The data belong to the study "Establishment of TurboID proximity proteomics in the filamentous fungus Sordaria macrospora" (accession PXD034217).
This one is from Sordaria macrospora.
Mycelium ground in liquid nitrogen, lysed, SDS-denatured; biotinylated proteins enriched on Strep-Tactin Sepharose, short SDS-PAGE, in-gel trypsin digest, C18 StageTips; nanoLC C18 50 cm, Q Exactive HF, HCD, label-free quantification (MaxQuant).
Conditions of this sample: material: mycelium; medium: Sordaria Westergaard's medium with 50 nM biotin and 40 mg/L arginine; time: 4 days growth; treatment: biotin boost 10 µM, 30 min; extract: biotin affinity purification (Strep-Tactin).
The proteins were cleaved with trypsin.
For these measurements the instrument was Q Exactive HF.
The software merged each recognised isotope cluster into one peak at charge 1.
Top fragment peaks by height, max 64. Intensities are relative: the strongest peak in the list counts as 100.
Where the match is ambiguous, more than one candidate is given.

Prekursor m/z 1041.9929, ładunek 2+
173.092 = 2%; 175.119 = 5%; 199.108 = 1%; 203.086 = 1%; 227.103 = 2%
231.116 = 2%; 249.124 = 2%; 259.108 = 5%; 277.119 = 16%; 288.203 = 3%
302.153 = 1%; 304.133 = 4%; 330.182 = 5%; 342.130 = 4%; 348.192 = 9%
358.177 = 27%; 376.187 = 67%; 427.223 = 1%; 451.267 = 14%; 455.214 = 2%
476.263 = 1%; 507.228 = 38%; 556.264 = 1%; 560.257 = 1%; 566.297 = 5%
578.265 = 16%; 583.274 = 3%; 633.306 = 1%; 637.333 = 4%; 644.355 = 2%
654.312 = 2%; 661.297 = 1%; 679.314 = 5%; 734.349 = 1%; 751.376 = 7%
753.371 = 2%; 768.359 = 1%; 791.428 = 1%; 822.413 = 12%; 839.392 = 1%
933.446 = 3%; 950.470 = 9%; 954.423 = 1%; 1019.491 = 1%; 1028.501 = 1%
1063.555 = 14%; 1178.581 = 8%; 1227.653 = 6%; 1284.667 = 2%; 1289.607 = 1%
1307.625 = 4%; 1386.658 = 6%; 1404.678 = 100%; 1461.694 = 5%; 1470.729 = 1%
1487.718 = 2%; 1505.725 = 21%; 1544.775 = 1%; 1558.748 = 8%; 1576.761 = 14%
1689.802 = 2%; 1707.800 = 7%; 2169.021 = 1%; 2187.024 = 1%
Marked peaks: 175.119 y1 +R, 288.203 y2 +I, 451.267 y3 +Y, 566.297 y4 +D, 637.333 y5 +A, 751.376 y6 +N, 822.413 y7 +A, 950.470 y8 +Q, 1063.555 y9 +L, 1178.581 y10 +D, 1307.625 y11 +E, 654.312 y11^2+, 1404.678 y12 +P, 1505.725 y13 +T, 753.371 y13^2+, 1576.761 y14 +A, 1707.800 y15 +M, 277.119 b2 +(fo)-FT, 376.187 b3 +V, 507.228 b4 +M, 578.265 b5 +A, 679.314 b6 +T, 734.349 y6-NH3, 933.446 y8-NH3, 1289.607 y11-H2O, 1386.658 y12-H2O, 1487.718 y13-H2O, 1558.748 y14-H2O, 1689.802 y15-H2O, 259.108 b2-H2O, 358.177 b3-H2O, 560.257 b5-H2O, 661.297 b6-H2O, 249.124 a2, 348.192 a3, 173.092 AT internal, 199.108 TP internal, 203.086 MA internal, 227.103 PE internal, 231.116 VM internal, 302.153 VMA internal, 304.133 MAT internal, 342.130 PED internal, 455.214 PEDL internal, 583.274 PEDLQ internal
First choice: (fo)-FTVMATPEDLQANADYIR
P(correct): 80%
Alternative assignments: FT(fo)VMATPEDLQANADYIR (prob. 10%)
The fragments leave the site open.
Protein: Biotin carboxylase (SMACR_09567, A0A8S8ZG96)
Protein positions: 87-104
Organism: Sordaria macrospora